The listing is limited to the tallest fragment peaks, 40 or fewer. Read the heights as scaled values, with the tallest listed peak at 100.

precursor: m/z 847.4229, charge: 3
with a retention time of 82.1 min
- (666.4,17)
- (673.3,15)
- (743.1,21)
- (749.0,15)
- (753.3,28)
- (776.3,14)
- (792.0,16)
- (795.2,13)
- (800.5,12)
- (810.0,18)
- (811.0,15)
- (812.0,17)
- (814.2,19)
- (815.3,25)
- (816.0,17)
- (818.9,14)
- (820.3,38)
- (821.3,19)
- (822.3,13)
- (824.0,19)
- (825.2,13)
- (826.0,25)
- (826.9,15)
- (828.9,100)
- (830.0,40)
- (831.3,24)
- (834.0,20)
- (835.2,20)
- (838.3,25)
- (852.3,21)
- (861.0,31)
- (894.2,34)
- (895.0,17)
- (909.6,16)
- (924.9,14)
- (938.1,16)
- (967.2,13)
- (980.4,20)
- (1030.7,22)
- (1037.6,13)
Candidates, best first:
  LASYWAQPQDALSQEVSPEVWK[Label:13C(6)15N(2)] (prob. 85%)
  something unlisted (prob. 15%)
Modifications: a heavy SILAC label on K22 | Chemical formula: C110[13C]6H170N26[15N]2O36 | Calculated monoisotopic mass: 2539.2475 Da | Mass error: -0.2 ppm | Intensity explained: 25% | Taxon: Homo sapiens | Stretches of unproven order: L1-A6, P8-E15, P18-K22
Peak annotations: 666.4 is y5; 753.3 is y6; 820.3 is b7; 821.3 is b7 isotope; 852.3 is y7; 861.0 is y15++; 894.2 is b16++; 924.9 is y16++; 938.1 is b17++

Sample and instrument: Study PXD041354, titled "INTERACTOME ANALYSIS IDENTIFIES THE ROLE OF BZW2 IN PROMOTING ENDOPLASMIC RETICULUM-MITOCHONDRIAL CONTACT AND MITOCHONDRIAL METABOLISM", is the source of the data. The sample originates from Homo sapiens. Sample details: strain: HEK293; material: cells; genotype: stable BZW2 expression; extract: anti-FLAG immunoprecipitation. Protein digestion was performed with trypsin. Instrument = Orbitrap Fusion; fragmentation = CID. Expect fragment mass errors of up to 0.5 m/z.